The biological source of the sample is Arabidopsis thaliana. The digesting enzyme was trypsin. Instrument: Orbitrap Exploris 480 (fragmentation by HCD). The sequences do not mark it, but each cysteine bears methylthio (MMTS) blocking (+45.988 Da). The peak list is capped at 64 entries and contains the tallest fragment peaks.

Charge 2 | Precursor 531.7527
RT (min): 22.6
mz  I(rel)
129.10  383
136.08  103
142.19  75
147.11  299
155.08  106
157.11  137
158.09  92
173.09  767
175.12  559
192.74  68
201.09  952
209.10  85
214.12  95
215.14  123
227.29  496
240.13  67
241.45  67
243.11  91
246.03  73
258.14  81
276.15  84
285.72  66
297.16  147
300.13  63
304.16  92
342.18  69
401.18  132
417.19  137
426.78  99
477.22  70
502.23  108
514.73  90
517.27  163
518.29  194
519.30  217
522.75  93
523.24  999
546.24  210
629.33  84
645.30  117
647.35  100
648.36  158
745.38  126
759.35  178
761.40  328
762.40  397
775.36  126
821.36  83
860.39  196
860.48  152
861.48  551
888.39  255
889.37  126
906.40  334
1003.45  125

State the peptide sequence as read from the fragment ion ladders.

The precursor appears at m/z 531.7527 with charge 2+; its neutral mass is 1061.491 Da.

y series from the C-terminal end, starting value H2O + H+ (19.018):
y1 175.12: +156.10 = R
y2 304.16: +129.04 = E
y4 517.27: +213.11 = tentatively G + R, or N + V, order unknown
y6 775.36: +258.09 = tentatively E + E
y7 906.40: +131.04 = M
Intact peptide (MH+) less the final y ion: 156.10 = R

Stepping through the b ions from the N-terminus, beginning from a proton (1.007):
b? 417.19: +416.18 = an unread stretch
b? 546.24: +129.05 = E
b? 645.30: +99.06 = V
b? 759.35: +114.05 = N
b? 888.39: +129.04 = E
Last b ion to whole peptide (MH+, less water): 156.10 = R

Joining the ladders at b 417.19 and y 775.36: 129.04 = E

Answer: the peptide is RMEEVNER, with calculated mass 1061.492 Da.

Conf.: very strong
Peak annotations: y1-H2O+ at 157.11 | y1-NH3+ at 158.09 | y1+ at 175.12 | y2+ at 304.16 | y3-NH3+ at 401.18 | b3+ at 417.19 | y4+ at 517.27 | p-H2O++ at 522.75 | p-NH3++ at 523.24 | b4+ at 546.24 | b5+ at 645.30 | b6+ at 759.35 | y6+ at 775.36 | a7+ at 860.39 | b7+ at 888.39 | y7-NH3+ at 889.37 | y7+ at 906.40